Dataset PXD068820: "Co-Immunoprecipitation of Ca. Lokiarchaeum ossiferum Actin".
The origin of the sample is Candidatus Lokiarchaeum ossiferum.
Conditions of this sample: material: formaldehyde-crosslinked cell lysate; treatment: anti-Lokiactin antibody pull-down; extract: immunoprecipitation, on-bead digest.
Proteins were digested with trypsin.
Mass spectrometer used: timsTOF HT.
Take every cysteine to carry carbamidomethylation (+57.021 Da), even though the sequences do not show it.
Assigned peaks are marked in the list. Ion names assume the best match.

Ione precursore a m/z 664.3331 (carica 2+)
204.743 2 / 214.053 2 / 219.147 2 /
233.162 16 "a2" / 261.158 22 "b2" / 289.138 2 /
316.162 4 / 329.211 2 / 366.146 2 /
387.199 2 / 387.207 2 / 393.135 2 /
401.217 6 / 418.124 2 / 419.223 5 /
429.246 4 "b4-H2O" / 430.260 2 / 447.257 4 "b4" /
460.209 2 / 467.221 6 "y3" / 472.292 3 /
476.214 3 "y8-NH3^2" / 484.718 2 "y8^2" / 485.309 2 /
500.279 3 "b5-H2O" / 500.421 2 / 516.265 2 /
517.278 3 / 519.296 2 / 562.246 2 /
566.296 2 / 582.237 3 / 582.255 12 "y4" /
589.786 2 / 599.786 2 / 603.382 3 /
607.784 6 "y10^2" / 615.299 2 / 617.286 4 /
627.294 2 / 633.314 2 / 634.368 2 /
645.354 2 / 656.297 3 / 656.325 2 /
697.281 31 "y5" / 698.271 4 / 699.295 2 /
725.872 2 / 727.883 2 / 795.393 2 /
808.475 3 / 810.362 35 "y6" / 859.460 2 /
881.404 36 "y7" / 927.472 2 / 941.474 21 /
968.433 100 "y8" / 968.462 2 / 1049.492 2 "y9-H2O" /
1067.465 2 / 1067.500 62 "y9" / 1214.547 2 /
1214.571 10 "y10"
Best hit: IFVSALDDEYR
ID confidence: 0.99
Also possible: none
PTMs: none; Monoisotopic mass: 1326.6456 Da; Precursor mass error: +4.6 ppm; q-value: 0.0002; Protein: HEAT repeat domain-containing protein (NEF87_004405, A0ABY6HX82); Protein positions: 125-135; Protein's organism: Candidatus Lokiarchaeum; Precursor neutral mass: 1326.652 Da; Order not shown by the fragments: E9-R11